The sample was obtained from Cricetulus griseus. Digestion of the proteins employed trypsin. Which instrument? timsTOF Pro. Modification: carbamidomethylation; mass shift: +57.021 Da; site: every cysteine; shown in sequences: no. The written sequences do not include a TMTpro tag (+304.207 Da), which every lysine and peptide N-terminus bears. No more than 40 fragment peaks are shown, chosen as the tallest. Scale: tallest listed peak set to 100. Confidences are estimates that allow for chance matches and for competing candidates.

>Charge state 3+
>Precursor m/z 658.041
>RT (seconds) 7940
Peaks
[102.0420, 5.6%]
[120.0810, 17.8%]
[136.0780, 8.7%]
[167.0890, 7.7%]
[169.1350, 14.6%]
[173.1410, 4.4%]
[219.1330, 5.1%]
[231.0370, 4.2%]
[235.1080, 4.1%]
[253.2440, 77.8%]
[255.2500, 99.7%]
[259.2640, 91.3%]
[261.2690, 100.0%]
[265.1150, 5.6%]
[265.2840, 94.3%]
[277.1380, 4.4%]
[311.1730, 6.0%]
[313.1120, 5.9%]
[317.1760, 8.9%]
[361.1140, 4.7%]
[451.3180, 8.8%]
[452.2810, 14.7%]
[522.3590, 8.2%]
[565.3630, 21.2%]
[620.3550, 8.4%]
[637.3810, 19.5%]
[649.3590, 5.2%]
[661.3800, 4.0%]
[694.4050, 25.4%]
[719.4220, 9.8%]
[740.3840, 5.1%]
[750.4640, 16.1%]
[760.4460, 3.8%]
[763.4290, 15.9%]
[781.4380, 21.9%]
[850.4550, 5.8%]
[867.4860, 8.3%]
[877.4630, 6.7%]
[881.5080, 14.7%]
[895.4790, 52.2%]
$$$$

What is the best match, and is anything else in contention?
FLESNPVMIDAK (confident)

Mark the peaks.
120.0810 [imm F], 451.3180 [y1], 452.2810 [b1], 522.3590 [y2], 565.3630 [b2], 620.3550 [y3-NH3], 637.3810 [y3], 694.4050 [b3], 750.4640 [y4], 763.4290 [b4-H2O], 781.4380 [b4], 867.4860 [a5], 877.4630 [b5-H2O], 881.5080 [y5], 895.4790 [b5]

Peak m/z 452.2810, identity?
Peak at m/z 452.2810, assigned b1: the first residue (F), charge 1+.